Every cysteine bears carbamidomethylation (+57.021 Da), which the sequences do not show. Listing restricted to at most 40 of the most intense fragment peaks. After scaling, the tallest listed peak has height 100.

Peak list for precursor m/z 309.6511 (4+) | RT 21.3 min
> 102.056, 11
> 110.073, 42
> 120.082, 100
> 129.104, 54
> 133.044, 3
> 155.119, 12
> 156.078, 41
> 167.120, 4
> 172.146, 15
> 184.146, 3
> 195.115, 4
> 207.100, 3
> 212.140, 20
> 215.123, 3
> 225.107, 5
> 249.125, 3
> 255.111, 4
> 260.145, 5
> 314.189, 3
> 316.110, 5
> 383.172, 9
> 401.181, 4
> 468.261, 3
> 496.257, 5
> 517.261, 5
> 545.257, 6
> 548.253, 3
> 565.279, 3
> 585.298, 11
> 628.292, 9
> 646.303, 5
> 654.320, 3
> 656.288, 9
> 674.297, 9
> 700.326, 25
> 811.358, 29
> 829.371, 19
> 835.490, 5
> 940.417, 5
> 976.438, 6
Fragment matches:
- y1, 156.078
- y2, 316.110
- y4, 585.298
- y5, 700.326
- y6, 829.371
- y7, 976.438
- b2, 260.145
- y6-H2O, 811.358
- int. EDR-H2O, 383.172
- int. EDR, 401.181
- int. DRLC, 545.257
- int. FEDR, 548.253
- Imm-E, 102.056
- Imm-H, 110.073
- Imm-F, 120.082
- Imm-C(cam), 133.044
ID: KMFEDRLCH
Est. probability: 0.99
Modified residues: only the fixed ones
Elemental formula: C52H82N16O15S2
Calculated mass: 1234.5587 Da
Precursor mass error: +13.4 ppm
Cleavages seen: 6 of 8
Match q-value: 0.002
Protein match: Glutathione S-transferase class-mu 26 kDa isozyme (P08515)
Location: 131-139
Taxon: Schistosoma japonicum
Observed mass: 1234.575 Da
Residues whose order the peaks leave open: K1-M2, R6-L7

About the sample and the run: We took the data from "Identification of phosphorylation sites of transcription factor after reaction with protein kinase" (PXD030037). The sample material stems from Malus domestica. The sample: extract: in-gel chymotrypsin digest. Protease for the digest: chymotrypsin. Measured on Q Exactive.